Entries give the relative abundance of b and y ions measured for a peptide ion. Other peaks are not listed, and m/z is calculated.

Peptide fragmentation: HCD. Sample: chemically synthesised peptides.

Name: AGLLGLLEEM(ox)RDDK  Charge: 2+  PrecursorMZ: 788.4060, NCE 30
147.113|26 [y(1)], 242.150|100 [b(3)], 262.140|37 [y(2)], 355.234|13 [b(4)], 412.255|49 [b(5)]
525.340|39 [b(6)], 533.268|5 [y(4)], 582.782|13 [y(9)++], 611.293|46 [y(10)++], 638.424|12 [b(7)]
667.835|58 [y(11)++], 680.303|18 [y(5)], 724.377|19 [y(12)++], 752.887|12 [y(13)++], 809.346|25 [y(6)]
938.388|62 [y(7)], 1051.472|71 [y(8)], 1164.557|26 [y(9)], 1221.578|93 [y(10)], 1314.672|21 [b(12)]
1334.662|12 [y(11)], 1429.699|11 [b(13)]

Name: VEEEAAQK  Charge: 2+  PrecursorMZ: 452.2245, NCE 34
147.113|23 [y(1)], 229.118|51 [b(2)], 275.171|26 [y(2)], 346.208|26 [y(3)], 417.246|32 [y(4)]
546.288|34 [y(5)], 675.331|100 [y(6)], 804.373|61 [y(7)]

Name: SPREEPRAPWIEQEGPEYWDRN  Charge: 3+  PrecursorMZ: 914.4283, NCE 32
133.061|5 [y(1)], 289.162|72 [y(2)], 341.193|8 [b(3)], 404.189|8 [y(3)], 426.720|39 [b(7)++]
462.238|11 [b(8)++], 470.236|10 [b(4)], 490.217|6 [y(7)++], 590.268|14 [y(4)], 599.278|86 [b(5)]
603.804|13 [b(10)++], 660.346|8 [b(11)++], 724.868|39 [b(12)++], 753.331|32 [y(5)], 788.897|18 [b(13)++]
853.418|69 [b(14)++], 881.929|22 [b(15)++], 979.427|23 [y(7)], 994.977|61 [b(17)++], 1036.448|59 [y(8)]
1072.003|100 [y(17)++], 1076.508|21 [b(18)++], 1165.491|19 [y(9)], 1201.046|12 [y(19)++], 1227.062|59 [b(20)++]
1293.549|21 [y(10)]

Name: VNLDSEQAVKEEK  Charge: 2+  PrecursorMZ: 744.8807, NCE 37
147.113|14 [y(1)], 214.119|100 [b(2)], 276.155|16 [y(2)], 327.203|6 [b(3)], 405.198|15 [y(3)]
442.230|4 [b(4)], 524.269|7 [y(9)++], 529.262|2 [b(5)], 533.293|51 [y(4)], 581.783|6 [y(10)++]
632.361|22 [y(5)], 638.325|4 [y(11)++], 658.304|2 [b(6)], 695.346|5 [y(12)++], 703.398|21 [y(6)]
831.457|14 [y(7)], 857.400|5 [b(8)], 960.500|9 [y(8)], 1047.532|32 [y(9)], 1162.559|39 [y(10)]
1213.606|2 [b(11)], 1275.643|16 [y(11)], 1389.686|2 [y(12)]

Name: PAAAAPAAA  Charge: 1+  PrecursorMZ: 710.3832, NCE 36
161.092|5 [y(2)], 169.097|69 [b(2)], 232.129|6 [y(3)], 240.134|98 [b(3)], 311.171|100 [b(4)]
329.182|46 [y(4)], 382.208|30 [b(5)], 400.219|10 [y(5)], 479.261|8 [b(6)], 550.298|5 [b(7)]
621.336|2 [b(8)]

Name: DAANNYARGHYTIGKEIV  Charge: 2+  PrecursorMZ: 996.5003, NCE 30
488.308|9 [y(4)], 545.329|22 [y(5)], 617.273|7 [b(11)++], 667.797|34 [b(12)++], 724.339|13 [b(13)++]
752.850|18 [b(14)++], 816.898|52 [b(15)++], 881.419|100 [b(16)++], 937.961|84 [b(17)++], 938.987|12 [y(17)++]
1070.476|18 [b(10)], 1233.540|17 [b(11)], 1447.671|14 [b(13)]

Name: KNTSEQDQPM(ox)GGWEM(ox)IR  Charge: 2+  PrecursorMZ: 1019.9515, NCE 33
175.119|58 [y(1)], 243.145|42 [b(2)], 288.203|21 [y(2)], 344.193|27 [b(3)], 431.225|15 [b(4)]
435.238|23 [y(3)], 506.223|4 [y(8)++], 554.749|6 [y(9)++], 560.267|36 [b(5)], 564.281|19 [y(4)]
688.326|30 [b(6)], 750.360|12 [y(5)], 803.353|100 [b(7)], 807.382|16 [y(6)], 864.403|31 [y(7)]
931.412|51 [b(8)], 1011.439|18 [y(8)], 1028.464|6 [b(9)], 1108.491|80 [y(9)], 1236.550|15 [y(10)]
1479.635|4 [y(12)]

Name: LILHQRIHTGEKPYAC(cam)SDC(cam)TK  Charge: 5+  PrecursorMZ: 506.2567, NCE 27
147.113|24 [y(1)], 204.599|4 [y(3)++], 227.175|84 [b(2)], 248.160|15 [y(2)], 305.629|6 [y(5)++]
337.879|5 [b(8)+++], 381.243|3 [b(6)++], 385.644|24 [y(6)++], 408.191|68 [y(3)], 421.163|7 [y(7)++]
433.582|4 [b(11)+++], 477.318|4 [b(4)], 523.218|47 [y(4)], 551.221|16 [y(9)++], 586.665|49 [b(15)+++]
610.250|100 [y(5)], 615.268|12 [y(10)++], 640.009|25 [b(16)+++], 641.633|13 [y(16)+++], 684.319|82 [y(17)+++]
707.362|21 [b(18)+++], 708.300|26 [y(12)++], 730.006|38 [y(18)+++], 758.824|18 [y(13)++], 770.281|39 [y(6)]
841.318|17 [y(7)], 1101.434|4 [y(9)]